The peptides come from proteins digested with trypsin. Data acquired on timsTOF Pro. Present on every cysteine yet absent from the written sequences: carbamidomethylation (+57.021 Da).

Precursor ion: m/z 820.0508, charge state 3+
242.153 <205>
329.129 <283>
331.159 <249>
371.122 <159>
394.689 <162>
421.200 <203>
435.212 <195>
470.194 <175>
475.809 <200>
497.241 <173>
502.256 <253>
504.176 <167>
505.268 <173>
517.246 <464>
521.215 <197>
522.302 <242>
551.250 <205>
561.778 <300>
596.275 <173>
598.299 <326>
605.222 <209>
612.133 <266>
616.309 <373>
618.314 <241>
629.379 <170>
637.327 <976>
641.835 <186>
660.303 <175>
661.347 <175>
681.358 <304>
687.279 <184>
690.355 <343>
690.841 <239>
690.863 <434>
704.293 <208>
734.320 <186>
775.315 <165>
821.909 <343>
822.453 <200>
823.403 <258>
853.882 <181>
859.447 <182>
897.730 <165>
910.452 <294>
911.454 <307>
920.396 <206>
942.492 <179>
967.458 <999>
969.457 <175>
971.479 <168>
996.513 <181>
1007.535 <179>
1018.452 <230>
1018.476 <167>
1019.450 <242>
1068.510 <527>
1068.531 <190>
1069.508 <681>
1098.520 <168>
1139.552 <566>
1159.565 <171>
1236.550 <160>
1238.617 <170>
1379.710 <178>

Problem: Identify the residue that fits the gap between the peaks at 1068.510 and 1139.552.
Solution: The match is alanine (A): gap 71.042, residue mass 71.037.

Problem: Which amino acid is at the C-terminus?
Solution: R, that is, arginine.

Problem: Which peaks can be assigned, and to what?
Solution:
y4+ 522.302
y5+ +D 637.327
y6+ +W 823.403
y7+ +S 910.452
y8+ +G 967.458
y9+ +T 1068.510
y10+ +A 1139.552
y11+ +V 1238.617
b5+ 517.246
b6+ +V 616.309
b10+ 1018.452
y4-NH3+ 505.268
b3-H2O+ 329.129
b6-H2O+ 598.299
y7+ 13C 911.454
b10+ 13C 1019.450
y9+ 13C 1069.508

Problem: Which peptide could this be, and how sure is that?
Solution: VSCLGVTEDGMAVATGSWDSFLR (0.99)